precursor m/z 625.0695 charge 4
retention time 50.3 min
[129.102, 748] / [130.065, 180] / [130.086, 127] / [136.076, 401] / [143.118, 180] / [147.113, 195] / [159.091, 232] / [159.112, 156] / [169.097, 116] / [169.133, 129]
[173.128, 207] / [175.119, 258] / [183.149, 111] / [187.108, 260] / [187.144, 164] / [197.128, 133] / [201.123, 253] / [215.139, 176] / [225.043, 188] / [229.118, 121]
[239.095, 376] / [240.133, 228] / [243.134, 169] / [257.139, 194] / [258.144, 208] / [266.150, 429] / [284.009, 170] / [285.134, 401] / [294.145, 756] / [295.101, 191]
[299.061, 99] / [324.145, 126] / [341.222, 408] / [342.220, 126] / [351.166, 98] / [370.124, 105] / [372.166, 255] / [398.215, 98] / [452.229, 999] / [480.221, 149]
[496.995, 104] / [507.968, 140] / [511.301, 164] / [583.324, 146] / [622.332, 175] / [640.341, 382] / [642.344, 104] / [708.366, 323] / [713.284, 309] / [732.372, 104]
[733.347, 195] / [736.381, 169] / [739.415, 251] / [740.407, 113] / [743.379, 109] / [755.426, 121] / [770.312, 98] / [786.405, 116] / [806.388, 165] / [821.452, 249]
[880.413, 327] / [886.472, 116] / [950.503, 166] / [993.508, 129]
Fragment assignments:
mz,ion
147.113,y1
398.215,y3
511.301,y4
640.341,y5
739.415,y6
886.472,y7
736.381,y12(2+)
950.503,y16(2+)
285.134,b2
372.166,b3
713.284,b6
806.388,b14(2+)
129.102,y1-18
130.086,y1-17
187.108,y2-17
622.332,y5-18
257.139,a2
Matches:
* HFSPEDLTVKVQDDFVEIH(+57.02)GK (confidence 75%)
* other (confidence 25%)

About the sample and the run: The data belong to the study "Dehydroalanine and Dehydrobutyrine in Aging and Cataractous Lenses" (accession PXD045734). Organism: Homo sapiens. Sample details: material: lens fiber cells; extract: urea-insoluble fraction; lens region: cortex. The protein sample was treated with trypsin for digestion. Peptides were fragmented with HCD and the spectra were recorded on Q Exactive.